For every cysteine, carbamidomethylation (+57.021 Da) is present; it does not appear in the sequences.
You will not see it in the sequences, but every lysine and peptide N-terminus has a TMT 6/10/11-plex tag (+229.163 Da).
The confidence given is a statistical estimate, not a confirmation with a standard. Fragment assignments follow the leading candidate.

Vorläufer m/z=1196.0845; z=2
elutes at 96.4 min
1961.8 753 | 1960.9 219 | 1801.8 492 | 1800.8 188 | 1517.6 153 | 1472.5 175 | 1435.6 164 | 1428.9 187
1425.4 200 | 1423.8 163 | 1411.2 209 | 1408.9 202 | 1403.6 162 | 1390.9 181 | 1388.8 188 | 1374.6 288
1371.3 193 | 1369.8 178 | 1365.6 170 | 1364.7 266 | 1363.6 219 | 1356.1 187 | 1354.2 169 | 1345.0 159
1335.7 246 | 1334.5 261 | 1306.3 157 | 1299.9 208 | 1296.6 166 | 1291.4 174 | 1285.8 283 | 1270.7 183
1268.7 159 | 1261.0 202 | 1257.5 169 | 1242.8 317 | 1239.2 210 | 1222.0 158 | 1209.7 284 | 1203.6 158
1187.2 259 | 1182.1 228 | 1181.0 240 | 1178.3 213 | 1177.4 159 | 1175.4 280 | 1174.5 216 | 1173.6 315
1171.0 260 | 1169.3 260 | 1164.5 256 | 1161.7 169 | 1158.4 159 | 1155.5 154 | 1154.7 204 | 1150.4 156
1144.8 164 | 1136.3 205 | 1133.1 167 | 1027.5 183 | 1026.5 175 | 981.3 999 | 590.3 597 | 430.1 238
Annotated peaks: none
Rank 1: not identified
Observed mass: 2390.154 Da

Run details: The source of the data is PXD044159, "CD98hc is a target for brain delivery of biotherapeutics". Taxonomy: Homo sapiens. The protease used was trypsin. Mass spectrometer Orbitrap Fusion, fragmentation CID. Fragment masses are of low resolution, good to about 0.5 m/z.